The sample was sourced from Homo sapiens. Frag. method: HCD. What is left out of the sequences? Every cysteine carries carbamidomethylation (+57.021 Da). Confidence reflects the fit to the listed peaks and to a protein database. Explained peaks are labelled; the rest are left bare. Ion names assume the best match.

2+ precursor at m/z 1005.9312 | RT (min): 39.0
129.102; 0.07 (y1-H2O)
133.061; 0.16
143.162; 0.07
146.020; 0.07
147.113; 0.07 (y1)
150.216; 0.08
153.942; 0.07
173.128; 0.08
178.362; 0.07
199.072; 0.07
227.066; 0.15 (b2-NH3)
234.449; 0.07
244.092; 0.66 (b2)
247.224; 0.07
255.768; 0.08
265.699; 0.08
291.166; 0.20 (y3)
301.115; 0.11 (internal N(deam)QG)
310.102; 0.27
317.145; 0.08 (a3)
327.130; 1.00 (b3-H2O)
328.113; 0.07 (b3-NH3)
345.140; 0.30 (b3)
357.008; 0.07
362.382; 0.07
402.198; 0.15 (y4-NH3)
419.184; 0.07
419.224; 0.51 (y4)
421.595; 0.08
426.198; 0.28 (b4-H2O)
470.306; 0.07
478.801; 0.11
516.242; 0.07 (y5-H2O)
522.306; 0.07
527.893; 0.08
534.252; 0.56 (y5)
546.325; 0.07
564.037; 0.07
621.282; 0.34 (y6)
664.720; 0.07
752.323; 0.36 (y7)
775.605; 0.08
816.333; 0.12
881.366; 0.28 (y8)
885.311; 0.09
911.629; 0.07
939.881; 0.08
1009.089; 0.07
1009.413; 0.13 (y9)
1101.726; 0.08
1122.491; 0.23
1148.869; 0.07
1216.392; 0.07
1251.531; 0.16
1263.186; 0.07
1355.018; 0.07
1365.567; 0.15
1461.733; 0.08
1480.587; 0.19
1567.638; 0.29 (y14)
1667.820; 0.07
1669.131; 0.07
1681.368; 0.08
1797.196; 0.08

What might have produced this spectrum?
DQTVSDNELQEMSN(deam)QGSK (prob. 95%)

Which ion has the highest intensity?
m/z 327.130 is due to b3-H2O, that is, the first 3 residues (DQT), charge 1+ after loss of water.